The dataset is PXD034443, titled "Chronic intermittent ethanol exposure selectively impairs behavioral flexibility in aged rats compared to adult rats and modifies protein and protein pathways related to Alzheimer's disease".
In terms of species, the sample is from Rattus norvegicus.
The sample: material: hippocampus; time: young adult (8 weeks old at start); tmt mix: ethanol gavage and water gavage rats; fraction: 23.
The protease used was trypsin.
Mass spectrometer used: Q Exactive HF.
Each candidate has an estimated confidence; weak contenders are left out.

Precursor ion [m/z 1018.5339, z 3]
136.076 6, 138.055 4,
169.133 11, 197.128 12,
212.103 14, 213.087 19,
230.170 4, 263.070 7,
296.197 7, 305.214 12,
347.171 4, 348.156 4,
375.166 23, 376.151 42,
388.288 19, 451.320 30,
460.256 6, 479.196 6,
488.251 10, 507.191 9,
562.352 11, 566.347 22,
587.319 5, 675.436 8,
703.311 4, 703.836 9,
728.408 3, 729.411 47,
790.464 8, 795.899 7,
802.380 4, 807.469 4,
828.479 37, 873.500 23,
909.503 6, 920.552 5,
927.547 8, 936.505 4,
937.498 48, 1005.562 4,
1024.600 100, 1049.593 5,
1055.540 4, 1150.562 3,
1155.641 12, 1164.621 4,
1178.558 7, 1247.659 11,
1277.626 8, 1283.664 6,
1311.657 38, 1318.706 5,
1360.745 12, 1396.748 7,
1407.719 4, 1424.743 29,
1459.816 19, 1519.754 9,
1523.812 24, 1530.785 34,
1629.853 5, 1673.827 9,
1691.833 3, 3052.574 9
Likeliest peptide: M[Oxidation]DLEK[TMTpro]PNYIVPDYMPVVYDK[TMTpro] [0.99]
PTMs: oxidation on M1, a TMTpro tag on K5 and a TMTpro tag on K20
Chemical formula: C128[13C]14H219N25[15N]4O40S2
Calculated monoisotopic mass: 3052.5787 Da
Residues whose order the peaks leave open: M1-D2, E4-K5, P6-Y8, P11-D12
Fragment assignments: 136.076: Imm-Y | 169.133: VP-CO internal | 197.128: VP internal | 212.103: PN internal | 213.087: PD internal | 263.070: b2 | 296.197: PVV internal | 305.214: whole tag | 348.156: a3 | 375.166: PNY internal | 376.151: b3 | 451.320: y1 | 488.251: PNYI internal | 507.191: PDYM internal | 562.352: EK[TMTpro] internal | 566.347: y2 | 587.319: PNYIV internal | 675.436: LEK[TMTpro] internal | 703.311: PDYMPV internal | 729.411: y3 | 790.464: DLEK[TMTpro] internal | 807.469: K[TMTpro]PNY internal | 828.479: y4 | 873.500: b5-CH4SO | 909.503: a5 | 927.547: y5 | 937.498: b5 | 1024.600: y6 | 1155.641: y7 | 1247.659: b8-CH4SO | 1283.664: a8 | 1311.657: b8 | 1318.706: y8 | 1360.745: b9-CH4SO | 1396.748: a9 | 1407.719: b9-NH3 | 1424.743: b9 | 1459.816: b10-CH4SO | 1523.812: b10 | 1530.785: y10 | 1629.853: y11